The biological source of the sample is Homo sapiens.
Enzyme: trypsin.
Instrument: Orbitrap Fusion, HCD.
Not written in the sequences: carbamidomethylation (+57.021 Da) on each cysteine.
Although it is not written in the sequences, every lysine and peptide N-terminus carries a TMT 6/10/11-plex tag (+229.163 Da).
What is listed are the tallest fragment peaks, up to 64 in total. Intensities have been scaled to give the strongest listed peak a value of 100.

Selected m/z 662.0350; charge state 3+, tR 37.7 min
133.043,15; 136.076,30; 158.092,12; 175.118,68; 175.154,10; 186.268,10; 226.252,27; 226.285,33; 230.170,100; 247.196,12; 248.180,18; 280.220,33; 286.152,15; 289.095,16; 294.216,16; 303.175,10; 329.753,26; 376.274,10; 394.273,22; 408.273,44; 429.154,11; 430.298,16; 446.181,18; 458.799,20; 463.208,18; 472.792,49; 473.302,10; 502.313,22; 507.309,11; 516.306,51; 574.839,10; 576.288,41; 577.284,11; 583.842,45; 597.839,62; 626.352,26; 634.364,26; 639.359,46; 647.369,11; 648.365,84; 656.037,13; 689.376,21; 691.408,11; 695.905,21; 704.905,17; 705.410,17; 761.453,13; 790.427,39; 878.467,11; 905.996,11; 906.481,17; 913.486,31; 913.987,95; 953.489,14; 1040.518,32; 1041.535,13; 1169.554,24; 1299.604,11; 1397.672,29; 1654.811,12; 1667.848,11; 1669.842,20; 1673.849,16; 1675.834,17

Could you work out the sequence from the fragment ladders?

With a charge of 3+, the precursor at m/z 662.0350 amounts to 1983.083 Da as a neutral molecule.

y fragments, read from the C-terminus, starting with one water and one proton (19.018):
y1 175.118: +156.100 = R
y2 303.175: +128.057 = Q
y3 463.208: +160.033 = C(+57.02)
y4 576.288: +113.080 = L/I
y5 689.376: +113.088 = L/I
y6 790.427: +101.051 = T
y7 953.489: +163.062 = Y
y8 1040.518: +87.029 = S
y9 1169.554: +129.036 = E
y11 1397.672: +228.118 = a gap (could be D + L/I, or E + V, in either order)
What remains between the final y ion and the whole peptide (MH+)? 586.42 = K(+229.16) with the terminal +229.16

Result: K[228.118 Da]ESYTLLCQR, incomplete where a mass is shown. Any L could be I.

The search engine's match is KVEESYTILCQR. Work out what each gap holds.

The gap of 228.118 is VE, calculated 228.111.
The peptide's calculated mass is 1983.086 Da.

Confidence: very high, 99%
Peak identities: immonium C(cam) at 133.043, immonium Y at 136.076, y(1)-NH3+ at 158.092, y(1)+ at 175.118, cleaved tag at 230.170, y(2)-NH3+ at 286.152, internal CQ at 289.095, b(1)++ at 294.216, y(2)+ at 303.175, b(3)++ at 408.273, y(3)-NH3+ at 446.181, y(3)+ at 463.208, b(4)++ at 472.792, b(5)-H2O++ at 507.309, b(5)++ at 516.306, y(4)+ at 576.288, b(6)++ at 597.839, b(7)-H2O++ at 639.359, b(7)++ at 648.365, prec-H2O+++ at 656.037, y(5)+ at 689.376, b(8)-H2O++ at 695.905, b(8)++ at 704.905, b(8)++ iso1 at 705.410, b(9)++ at 761.453, y(6)+ at 790.427, y(7)+ at 953.489, y(8)+ at 1040.518, y(9)+ at 1169.554, y(11)+ at 1397.672